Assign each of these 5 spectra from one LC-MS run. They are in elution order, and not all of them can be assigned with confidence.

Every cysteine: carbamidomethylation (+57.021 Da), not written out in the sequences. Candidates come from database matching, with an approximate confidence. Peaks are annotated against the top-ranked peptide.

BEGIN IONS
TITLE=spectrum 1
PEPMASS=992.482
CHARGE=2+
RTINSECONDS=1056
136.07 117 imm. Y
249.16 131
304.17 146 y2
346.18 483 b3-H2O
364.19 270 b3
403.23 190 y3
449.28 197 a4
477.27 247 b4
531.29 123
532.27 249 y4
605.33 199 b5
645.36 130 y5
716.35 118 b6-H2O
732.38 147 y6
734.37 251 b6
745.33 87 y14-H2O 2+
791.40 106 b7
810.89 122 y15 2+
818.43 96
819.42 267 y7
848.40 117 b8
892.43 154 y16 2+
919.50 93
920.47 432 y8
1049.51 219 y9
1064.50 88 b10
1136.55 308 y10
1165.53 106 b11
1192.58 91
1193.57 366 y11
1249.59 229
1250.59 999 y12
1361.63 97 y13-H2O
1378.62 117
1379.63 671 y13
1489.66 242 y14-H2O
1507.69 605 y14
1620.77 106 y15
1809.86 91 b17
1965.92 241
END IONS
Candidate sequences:
* VTYIQEGGSETSSLEVQ[Deamidated]R	0.99

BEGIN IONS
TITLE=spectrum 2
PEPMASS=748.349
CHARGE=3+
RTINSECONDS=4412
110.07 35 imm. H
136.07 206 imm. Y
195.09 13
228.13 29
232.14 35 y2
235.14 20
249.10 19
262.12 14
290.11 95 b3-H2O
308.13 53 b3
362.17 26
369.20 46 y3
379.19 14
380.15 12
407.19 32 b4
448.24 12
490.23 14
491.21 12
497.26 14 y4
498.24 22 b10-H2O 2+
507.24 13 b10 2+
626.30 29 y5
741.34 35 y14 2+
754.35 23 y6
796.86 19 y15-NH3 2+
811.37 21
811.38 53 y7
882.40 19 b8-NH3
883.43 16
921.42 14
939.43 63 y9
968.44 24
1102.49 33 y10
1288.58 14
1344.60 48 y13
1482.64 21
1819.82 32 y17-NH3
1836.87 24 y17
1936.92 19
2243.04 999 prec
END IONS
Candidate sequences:
* GSYVQVQHGGQYGAGQQ[Deamidated]QHGR	0.65
* GSYVQVQHGGQYGAGQQQ[Deamidated]HGR	0.30

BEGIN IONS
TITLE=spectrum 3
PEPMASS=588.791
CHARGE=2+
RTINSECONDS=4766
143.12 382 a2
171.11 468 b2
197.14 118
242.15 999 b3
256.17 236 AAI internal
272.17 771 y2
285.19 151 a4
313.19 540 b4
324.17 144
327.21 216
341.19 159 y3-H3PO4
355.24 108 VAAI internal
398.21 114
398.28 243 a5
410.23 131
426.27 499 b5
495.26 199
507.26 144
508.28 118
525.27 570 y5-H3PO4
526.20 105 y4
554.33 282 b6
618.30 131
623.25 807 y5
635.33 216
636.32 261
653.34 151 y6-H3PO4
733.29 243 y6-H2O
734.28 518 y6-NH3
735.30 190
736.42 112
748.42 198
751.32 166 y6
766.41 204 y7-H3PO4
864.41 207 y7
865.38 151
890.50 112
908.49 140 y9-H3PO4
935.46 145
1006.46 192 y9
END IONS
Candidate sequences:
* AVAAIQPSS[Phospho]PR	0.95

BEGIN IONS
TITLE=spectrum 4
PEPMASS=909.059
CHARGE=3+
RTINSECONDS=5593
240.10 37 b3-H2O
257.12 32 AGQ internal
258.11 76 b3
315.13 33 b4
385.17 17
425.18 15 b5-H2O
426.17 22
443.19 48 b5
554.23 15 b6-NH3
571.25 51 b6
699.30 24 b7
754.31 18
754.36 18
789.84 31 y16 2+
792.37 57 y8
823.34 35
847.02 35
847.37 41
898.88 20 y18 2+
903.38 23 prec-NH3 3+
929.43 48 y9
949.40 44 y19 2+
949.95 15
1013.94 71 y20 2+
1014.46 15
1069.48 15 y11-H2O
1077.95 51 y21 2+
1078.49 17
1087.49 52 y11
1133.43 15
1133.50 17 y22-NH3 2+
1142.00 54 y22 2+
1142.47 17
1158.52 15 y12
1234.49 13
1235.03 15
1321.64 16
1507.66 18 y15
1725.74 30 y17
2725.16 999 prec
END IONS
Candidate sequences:
* DAAGQQQQ[Deamidated]TAM[Oxidation]AGEYAGTHGTEATGEK	0.98

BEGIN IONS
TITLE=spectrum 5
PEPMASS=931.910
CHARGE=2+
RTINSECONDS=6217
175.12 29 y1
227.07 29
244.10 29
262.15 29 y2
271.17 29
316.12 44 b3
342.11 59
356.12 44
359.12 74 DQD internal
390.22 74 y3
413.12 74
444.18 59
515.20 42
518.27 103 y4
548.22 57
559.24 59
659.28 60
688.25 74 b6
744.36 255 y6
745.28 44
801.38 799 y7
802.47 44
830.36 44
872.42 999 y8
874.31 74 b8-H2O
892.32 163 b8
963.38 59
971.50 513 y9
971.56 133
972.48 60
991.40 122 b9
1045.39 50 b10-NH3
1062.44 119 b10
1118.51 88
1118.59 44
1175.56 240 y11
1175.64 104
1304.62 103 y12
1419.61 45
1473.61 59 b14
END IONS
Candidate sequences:
* AQ[Deamidated]DQDEGFVAGPEQQSR	0.90

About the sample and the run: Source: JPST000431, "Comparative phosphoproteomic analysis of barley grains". The study asks how abscisic acid signalling through protein phosphorylation changes during after-ripening, when barley seed dormancy is lost. Phosphoproteomes of embryos from barley grains were compared. Sample conditions: organism: Hordeum vulgare; material: seed embryo; extract: phosphopeptide enrichment (HAMMOC). The protease used was trypsin. Note that the instrument was TripleTOF 5600.